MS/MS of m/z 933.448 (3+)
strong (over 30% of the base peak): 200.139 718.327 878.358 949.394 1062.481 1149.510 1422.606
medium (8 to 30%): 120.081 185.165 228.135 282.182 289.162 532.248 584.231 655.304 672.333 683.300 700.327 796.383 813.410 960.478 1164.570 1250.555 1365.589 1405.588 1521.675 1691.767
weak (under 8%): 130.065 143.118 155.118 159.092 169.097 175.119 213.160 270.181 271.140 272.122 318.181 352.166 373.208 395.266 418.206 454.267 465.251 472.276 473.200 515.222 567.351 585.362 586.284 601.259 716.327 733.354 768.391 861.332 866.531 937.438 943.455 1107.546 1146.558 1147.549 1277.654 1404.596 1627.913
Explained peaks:
ion	m/z
y1 +R	175.119
y2 +N	289.162
y3 +E	418.206
y4 +N	532.248
y5 +W	718.327
y6 +C[+57.0215]	878.358
y7 +A	949.394
y8 +L	1062.481
y9 +S	1149.510
y10 +T	1250.555
y11 +D	1365.589
y11++	683.300
y12 +G	1422.606
y13 +V	1521.675
y15 +GL	1691.767
b2 +[+57.0215]-GI	228.135
b6	601.259
b7 +V	700.327
b8 +L	813.410
b9 +F	960.478
b10 +F	1107.546
b11 +G	1164.570
b12 +L	1277.654
y4-NH3	515.222
y6-NH3	861.332
y12-H2O	1404.596
y12-NH3	1405.588
b6-NH3	584.231
b8-NH3	796.383
b9-NH3	943.455
b11-H2O	1146.558
b11-NH3	1147.549
a2	200.139
a7	672.333
internal VL-CO	185.165
internal VL	213.160
internal GVL	270.181
internal NGV	271.140
internal VGD	272.122
internal FGL	318.181
internal FFG	352.166
internal TSLA	373.208
internal LFFG	465.251
imm. F	120.081
imm. W	159.092
Sequence: [+57.0215]-GISDNGVLFFGLVGDTSLAC[+57.0215]WNENR (long shot); alternatively GISD[+57.0215]NGVLFFGLVGDTSLAC[+57.0215]WNENR (long shot)
Measured neutral mass: 2797.322 Da

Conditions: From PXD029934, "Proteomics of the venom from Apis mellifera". The sample was sourced from Apis mellifera. Crude venom squeezed from glands and reservoirs into water; reduced, alkylated, trypsin-digested, desalted on C18; nano-LC on Acclaim PepMap C18 (123 min gradient) with Q Exactive HF-X, label-free data-dependent acquisition. Sample details: material: crude venom. The peptides come from proteins digested with trypsin. Recorded on Q Exactive HF-X.